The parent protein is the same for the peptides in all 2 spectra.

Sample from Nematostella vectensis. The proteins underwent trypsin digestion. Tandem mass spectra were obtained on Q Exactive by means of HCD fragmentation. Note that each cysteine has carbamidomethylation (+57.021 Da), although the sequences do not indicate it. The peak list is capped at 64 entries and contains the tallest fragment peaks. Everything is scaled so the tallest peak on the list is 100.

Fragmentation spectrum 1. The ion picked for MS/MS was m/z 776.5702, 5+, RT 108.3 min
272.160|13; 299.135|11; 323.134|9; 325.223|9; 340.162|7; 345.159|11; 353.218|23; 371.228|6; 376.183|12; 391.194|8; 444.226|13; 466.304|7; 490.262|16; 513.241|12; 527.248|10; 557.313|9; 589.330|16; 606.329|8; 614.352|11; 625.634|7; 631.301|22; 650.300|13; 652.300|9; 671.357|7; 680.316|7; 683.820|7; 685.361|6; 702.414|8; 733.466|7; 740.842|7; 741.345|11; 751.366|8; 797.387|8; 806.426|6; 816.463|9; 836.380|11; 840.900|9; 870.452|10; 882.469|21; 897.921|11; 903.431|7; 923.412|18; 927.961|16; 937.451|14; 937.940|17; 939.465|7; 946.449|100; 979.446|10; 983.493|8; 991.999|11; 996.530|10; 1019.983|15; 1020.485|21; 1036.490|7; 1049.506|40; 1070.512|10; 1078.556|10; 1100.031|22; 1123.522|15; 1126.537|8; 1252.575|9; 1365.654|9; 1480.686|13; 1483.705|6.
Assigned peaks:
* 376.183 = y4
* 513.241 = y5
* 650.300 = y6
* 836.380 = y7
* 923.412 = y8
* 1036.490 = y9
* 1123.522 = y10
* 1252.575 = y11
* 1365.654 = y12
* 1480.686 = y13
* 740.842 = y13++
* 797.387 = y14++
* 840.900 = y15++
* 897.921 = y16++
* 946.449 = y17++
* 631.301 = y17+++
* 1019.983 = y18++
* 680.316 = y18+++
* 1070.512 = y19++
* 272.160 = b3
* 371.228 = b4
* 1483.705 = b13
* 937.451 = y17-H2O++
* 937.940 = y17-NH3++
* 353.218 = b4-H2O
* 466.304 = b5-H2O
* 683.820 = b12-H2O++
* 299.135 = internal PNS
* 527.248 = internal PNSID
* 741.345 = y13++ 13C
* 1020.485 = y18++ 13C
Putative IDs:
- GLTVLWNHESCSVQQTFPNSIDLESLSWHHGGDK, firm

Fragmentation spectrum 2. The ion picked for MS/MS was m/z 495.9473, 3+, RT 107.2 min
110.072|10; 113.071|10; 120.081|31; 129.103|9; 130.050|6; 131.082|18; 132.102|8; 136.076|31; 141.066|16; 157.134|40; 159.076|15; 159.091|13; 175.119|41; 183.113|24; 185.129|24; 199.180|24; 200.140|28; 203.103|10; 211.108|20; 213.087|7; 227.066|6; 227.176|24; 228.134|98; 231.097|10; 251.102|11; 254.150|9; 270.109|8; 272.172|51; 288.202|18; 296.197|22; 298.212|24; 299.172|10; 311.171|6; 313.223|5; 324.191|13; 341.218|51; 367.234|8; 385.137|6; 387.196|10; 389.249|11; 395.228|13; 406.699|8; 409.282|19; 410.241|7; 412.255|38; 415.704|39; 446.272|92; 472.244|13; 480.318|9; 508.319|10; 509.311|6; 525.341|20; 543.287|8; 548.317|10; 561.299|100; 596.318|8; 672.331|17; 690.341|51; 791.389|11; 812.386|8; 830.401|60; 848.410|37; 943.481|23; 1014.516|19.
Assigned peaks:
* 175.119 = y1
* 288.202 = y2
* 389.249 = y3
* 446.272 = y4
* 561.299 = y5
* 690.341 = y6
* 791.389 = y7
* 848.410 = y8
* 228.134 = b2
* 341.218 = b3
* 525.341 = b5
* 543.287 = y5-H2O
* 672.331 = y6-H2O
* 387.196 = y7-H2O++
* 830.401 = y8-H2O
* 415.704 = y8-H2O++
* 943.481 = y9-H2O
* 472.244 = y9-H2O++
* 1014.516 = y10-H2O
* 211.108 = b2-NH3
* 324.191 = b3-NH3
* 200.140 = a2
* 313.223 = a3
* 131.082 = internal GT-CO
* 141.066 = internal GT-H2O
* 157.134 = internal LA-CO
* 159.076 = internal GT
* 185.129 = internal LA
* 199.180 = internal LL-CO
* 203.103 = internal TE-CO
* 213.087 = internal TE-H2O
* 227.176 = internal LL
* 231.097 = internal TE
* 298.212 = internal LLA
* 412.255 = internal NLLA
Putative IDs:
- LNLLAIGTEDGTLR, firm

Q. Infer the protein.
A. Lethal giant larvae homologue 2 domain-containing protein (NEMVEDRAFT_v1g85009, A7RKR7).

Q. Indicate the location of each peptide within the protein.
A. LNLLAIGTEDGTLR (49-62), GLTVLWNHESCSVQQTFPNSIDLESLSWHHGGDK (211-244).

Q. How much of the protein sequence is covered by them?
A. Covered: 48 of 920 residues = 5%.